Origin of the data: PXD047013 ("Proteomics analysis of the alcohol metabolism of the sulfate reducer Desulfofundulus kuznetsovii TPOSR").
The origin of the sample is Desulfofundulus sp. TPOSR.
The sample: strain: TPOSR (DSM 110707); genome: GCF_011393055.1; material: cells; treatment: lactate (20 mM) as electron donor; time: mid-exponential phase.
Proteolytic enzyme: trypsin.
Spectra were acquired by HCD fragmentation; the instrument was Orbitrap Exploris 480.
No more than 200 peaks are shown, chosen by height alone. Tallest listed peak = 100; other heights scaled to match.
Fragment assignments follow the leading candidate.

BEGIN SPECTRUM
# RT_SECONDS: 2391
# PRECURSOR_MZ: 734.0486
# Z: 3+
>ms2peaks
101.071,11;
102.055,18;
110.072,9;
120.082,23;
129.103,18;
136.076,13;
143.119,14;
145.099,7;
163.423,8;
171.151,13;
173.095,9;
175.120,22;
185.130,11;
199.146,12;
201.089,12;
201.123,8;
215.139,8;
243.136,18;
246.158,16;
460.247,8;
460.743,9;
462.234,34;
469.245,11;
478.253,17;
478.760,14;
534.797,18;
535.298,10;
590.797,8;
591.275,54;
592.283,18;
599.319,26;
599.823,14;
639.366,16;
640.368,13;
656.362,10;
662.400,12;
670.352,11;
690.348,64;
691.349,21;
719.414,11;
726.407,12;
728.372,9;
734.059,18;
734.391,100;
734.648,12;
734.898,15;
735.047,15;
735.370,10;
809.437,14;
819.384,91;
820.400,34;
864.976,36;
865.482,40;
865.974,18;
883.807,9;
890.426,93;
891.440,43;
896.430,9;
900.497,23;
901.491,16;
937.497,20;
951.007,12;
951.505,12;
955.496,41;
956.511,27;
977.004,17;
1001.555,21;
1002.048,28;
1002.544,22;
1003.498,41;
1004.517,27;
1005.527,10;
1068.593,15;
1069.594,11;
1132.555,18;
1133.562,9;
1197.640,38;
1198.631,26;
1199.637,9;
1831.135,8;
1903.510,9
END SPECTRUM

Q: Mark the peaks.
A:
y1: 175.12
y2: 246.16
y4: 462.23
y5: 591.28
y6: 690.35
y7: 819.38
y8: 890.43
y9: 1003.50
y10: 1132.56
b6: 639.37
b7: 726.41
b9: 955.50
b9 2+: 478.25
b10: 1068.59
b10 2+: 534.80
b11: 1197.64
b11 2+: 599.32
b8-H2O: 809.44
b9-H2O: 937.50
b9-H2O 2+: 469.25
b11-NH3 2+: 590.80
b19-H2O 2+: 1004.52
a2: 143.12
parent-NH3 3+: 728.37
int AE-CO: 173.10
int LA: 185.13
int AE: 201.09
int LE-CO: 215.14
int LE: 243.14
immonium Q: 101.07
immonium E: 102.06
immonium H: 110.07
immonium F: 120.08
b10 2+ 13C: 535.30
y5 13C: 592.28
b11 2+ 13C: 599.82
b6 13C: 640.37
y6 13C: 691.35
b10 13C: 1069.59
y10 13C: 1133.56

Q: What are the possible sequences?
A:
- GLAHLFSTQLELAEVESEAR - 99%